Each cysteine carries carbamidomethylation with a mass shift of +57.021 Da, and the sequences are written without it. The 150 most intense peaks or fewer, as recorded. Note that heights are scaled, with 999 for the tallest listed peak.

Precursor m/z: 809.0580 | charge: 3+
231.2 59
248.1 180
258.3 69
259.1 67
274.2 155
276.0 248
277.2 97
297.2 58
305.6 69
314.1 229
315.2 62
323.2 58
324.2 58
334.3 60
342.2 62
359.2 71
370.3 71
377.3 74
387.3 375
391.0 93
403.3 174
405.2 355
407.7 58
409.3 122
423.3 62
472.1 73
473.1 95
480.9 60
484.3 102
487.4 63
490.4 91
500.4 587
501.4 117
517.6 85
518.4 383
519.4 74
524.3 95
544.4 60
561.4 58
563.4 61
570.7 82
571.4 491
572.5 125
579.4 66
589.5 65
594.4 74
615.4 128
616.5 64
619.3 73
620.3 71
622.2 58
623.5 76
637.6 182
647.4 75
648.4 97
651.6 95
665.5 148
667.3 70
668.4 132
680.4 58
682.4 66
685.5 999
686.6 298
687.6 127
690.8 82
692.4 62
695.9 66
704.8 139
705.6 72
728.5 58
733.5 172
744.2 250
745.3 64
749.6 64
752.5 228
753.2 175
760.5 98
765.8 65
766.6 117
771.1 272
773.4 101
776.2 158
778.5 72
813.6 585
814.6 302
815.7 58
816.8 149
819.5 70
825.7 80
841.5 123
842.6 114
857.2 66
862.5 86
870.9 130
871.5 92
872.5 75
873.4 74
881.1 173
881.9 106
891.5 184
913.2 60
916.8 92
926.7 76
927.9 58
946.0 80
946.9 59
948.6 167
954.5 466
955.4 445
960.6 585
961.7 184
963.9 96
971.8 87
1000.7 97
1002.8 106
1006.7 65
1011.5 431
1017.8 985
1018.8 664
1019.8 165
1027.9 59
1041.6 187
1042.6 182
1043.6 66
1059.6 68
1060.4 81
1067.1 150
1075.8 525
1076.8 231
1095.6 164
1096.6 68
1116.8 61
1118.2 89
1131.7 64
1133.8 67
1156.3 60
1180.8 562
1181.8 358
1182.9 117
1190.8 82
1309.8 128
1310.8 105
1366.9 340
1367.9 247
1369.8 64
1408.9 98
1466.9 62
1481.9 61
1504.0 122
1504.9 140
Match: N(deam)CELFEKHGEYGFQNALIVR, probability 0.98
Modified residues: deamidation on N1
Formula: C108H161N29O33S
Error: -0.4 ppm
Intensity explained: 56%
Backbone bonds with an ion: 18 of 19
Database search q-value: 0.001
Observed mass: 2424.152 Da
Residues the ladder does not order: V19-R20
Peak labels: 248.1 is a(2), 274.2 is y(2), 276.0 is b(2), 370.3 is y(3)-17, 377.3 is a(3), 387.3 is y(3), 405.2 is b(3), 500.4 is y(4), 501.4 is y(4) 13C, 518.4 is b(4), 519.4 is b(4) 13C, 571.4 is y(5), 572.5 is y(5) 13C, 623.5 is b(10)^2, 665.5 is b(5), 685.5 is y(6), 686.6 is y(6) 13C, 704.8 is b(11)^2, 733.5 is b(12)^2, 752.5 is y(13)^2, 771.1 is y(19)^3, 813.6 is y(7), 814.6 is y(7) 13C, 816.8 is y(14)^2, 870.9 is b(14)^2, 881.1 is y(15)^2, 954.5 is y(16)^2, 960.6 is y(8), 961.7 is y(8) 13C, 1011.5 is y(17)^2, 1017.8 is y(9), 1018.8 is y(9) 13C, 1041.6 is b(8)-18, 1059.6 is b(8), 1075.8 is y(18)^2, 1180.8 is y(10), 1181.8 is y(10) 13C, 1309.8 is y(11), 1310.8 is y(11) 13C, 1366.9 is y(12), 1367.9 is y(12) 13C, 1504.0 is y(13), 1504.9 is y(13) 13C

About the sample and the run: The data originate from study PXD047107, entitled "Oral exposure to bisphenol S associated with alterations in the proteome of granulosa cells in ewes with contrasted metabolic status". Sample species: Ovis aries. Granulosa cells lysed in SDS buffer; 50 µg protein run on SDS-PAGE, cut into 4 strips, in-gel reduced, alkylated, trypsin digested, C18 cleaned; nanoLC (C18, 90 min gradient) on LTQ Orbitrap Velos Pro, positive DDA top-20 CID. Conditions of this sample: strain: Ile-de-France; material: granulosa cells from preovulatory follicles; fraction: gel band 2. The digestion used trypsin. Which instrument? LTQ Orbitrap Velos. Expect fragment mass errors of up to 0.5 m/z.